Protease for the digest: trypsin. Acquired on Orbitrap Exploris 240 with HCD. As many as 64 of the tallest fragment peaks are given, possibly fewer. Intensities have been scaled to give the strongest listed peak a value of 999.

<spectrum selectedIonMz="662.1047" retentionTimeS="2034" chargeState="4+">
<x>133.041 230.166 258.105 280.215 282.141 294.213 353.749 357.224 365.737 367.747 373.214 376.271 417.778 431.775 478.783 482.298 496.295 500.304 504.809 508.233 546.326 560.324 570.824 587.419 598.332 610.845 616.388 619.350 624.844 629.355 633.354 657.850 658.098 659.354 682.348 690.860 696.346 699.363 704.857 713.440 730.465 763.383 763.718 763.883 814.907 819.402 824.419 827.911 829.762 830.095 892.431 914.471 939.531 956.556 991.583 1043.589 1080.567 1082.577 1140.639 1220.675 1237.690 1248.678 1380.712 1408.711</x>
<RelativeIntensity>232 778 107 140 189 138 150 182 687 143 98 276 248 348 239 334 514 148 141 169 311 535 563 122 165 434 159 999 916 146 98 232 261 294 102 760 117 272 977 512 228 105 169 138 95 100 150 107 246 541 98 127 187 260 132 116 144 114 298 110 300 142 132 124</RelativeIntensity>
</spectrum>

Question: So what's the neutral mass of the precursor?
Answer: By the relation M = (m/z − 1.00728) × 4, M is 2644.390 Da.

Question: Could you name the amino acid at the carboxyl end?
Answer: Residue: lysine (K).

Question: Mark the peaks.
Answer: 376.27 (y1+) | 730.47 (y4+) | 365.74 (y4++) | 956.56 (y6+) | 478.78 (y6++) | 1043.59 (y7+) | 1140.64 (y8+) | 570.82 (y8++) | 1237.69 (y9+) | 619.35 (y9++) | 699.36 (y10++) | 763.88 (y11++) | 827.91 (y12++) | 892.43 (y13++) | 587.42 (b1+) | 294.21 (b1++) | 367.75 (b2++) | 431.78 (b3++) | 991.58 (b4+) | 496.30 (b4++) | 560.32 (b5++) | 1248.68 (b6+) | 624.84 (b6++) | 1408.71 (b7+) | 704.86 (b7++) | 616.39 (y3-NH3+) | 713.44 (y4-NH3+) | 357.22 (y4-NH3++) | 939.53 (y6-NH3+) | 1220.68 (y9-NH3+) | 819.40 (y12-NH3++) | 696.35 (b7-NH3++) | 1380.71 (a7+) | 657.85 (precursor-NH3++++) | 258.11 (internal-QE) | 282.14 (internal-PPS) | 508.23 (internal-PPSPE) | 133.04 (imm C(cam)) | 230.17 (intact tag) | 658.10 (precursor-NH3++++ M+1)

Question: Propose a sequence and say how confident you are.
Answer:
1. (tmt)-K(tmt)FQEQEC(cam)PPSPEPTRK(tmt) (high, 99%)